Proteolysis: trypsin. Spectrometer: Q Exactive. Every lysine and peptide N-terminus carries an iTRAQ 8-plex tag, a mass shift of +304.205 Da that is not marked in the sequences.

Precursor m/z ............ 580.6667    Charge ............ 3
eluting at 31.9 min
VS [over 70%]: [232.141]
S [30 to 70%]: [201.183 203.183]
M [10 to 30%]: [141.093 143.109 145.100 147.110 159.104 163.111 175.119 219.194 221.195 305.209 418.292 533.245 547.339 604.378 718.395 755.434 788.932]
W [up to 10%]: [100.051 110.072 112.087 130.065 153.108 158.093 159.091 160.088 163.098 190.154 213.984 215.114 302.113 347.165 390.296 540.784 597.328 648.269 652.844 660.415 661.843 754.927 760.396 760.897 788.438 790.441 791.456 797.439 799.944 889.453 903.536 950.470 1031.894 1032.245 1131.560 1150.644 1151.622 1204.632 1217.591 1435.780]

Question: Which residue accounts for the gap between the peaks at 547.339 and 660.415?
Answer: The separation is 113.076, consistent with leucine or isoleucine (L/I) at residue mass 113.084.

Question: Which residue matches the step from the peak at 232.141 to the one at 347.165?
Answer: The gap is 115.024, which matches asparagine (N) with deamidation, residue mass 115.027.

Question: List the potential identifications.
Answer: IQ[Deamidated]LKDWN[Deamidated]GR
Match probability: 0.99

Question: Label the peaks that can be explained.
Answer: 112.087 imm R-17; 158.093 y1-17; 159.091 imm W; 175.119 y1; 215.114 y2-17; 232.141 y2; 305.209 intact tag; 347.165 y3; 390.296 a1; 418.292 b1; 533.245 y4; 540.784 y6^2; 547.339 b2; 597.328 y7^2; 604.378 b5^2; 648.269 y5; 652.844 y8-18^2; 660.415 b3; 661.843 y8^2; 754.927 b7^2; 755.434 b7^2 13C

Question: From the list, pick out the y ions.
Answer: y1, y2, y3, y4, y5, y6, y7 and y8.

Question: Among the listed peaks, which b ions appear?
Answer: b1, b2, b3, b5 and b7.

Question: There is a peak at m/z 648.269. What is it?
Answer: m/z 648.269, ion y5, the last 5 residues (DWNGR), charge 1+.

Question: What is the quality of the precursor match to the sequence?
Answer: The error is -2.6 ppm, given a calculated m/z of 580.6682.